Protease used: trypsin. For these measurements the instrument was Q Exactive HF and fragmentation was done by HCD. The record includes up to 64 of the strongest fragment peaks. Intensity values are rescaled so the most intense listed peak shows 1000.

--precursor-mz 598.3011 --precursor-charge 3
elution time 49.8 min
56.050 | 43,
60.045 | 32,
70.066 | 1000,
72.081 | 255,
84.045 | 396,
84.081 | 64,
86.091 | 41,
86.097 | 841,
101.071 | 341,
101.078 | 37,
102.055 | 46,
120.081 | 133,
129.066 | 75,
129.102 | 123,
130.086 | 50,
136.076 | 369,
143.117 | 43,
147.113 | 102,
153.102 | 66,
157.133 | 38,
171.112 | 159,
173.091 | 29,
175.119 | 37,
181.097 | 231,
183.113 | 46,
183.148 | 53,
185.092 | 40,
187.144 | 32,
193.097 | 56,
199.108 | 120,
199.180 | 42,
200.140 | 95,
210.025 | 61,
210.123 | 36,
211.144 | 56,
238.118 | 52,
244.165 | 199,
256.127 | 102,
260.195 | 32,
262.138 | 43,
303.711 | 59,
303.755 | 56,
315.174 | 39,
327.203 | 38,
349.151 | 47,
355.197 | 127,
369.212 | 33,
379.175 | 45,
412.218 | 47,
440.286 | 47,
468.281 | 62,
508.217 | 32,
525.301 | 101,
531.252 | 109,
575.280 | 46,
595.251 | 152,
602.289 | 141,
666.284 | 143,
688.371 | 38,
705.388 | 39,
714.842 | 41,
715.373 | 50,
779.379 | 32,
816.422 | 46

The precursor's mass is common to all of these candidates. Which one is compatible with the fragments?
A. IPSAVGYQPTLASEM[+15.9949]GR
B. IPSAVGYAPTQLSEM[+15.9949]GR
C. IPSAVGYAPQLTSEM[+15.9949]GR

Selected: A, IPSAVGYQPTLASEM[+15.9949]GR. Per candidate, the matched b and y ions number 12 for A, 9 for B and 9 for C.

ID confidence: confident, 99%
Fragment matches: immonium S 60.045 | immonium P 70.066 | immonium V 72.081 | immonium E-H2O 84.045 | immonium L/I 86.097 | immonium Q 101.071 | immonium E 102.055 | immonium Y 136.076 | internal-AV-CO 143.117 | internal-AV 171.112 | y1 175.119 | internal-PT-H2O 181.097 | a2 183.148 | internal-PS 185.092 | internal-PT 199.108 | b2 211.144 | internal-PSA-H2O 238.118 | internal-PSA 256.127 | internal-GYQ 349.151 | internal-PSAV 355.197 | b4 369.212 | y3 379.175 | internal-PSAVG 412.218 | a5 440.286 | b5 468.281 | y4 508.217 | b6 525.301 | y5-CH4SO 531.252 | internal-PSAVGY 575.280 | y5 595.251 | y6-CH4SO 602.289 | y6 666.284 | b7 688.371 | y7-CH4SO 715.373 | y7 779.379 | b8 816.422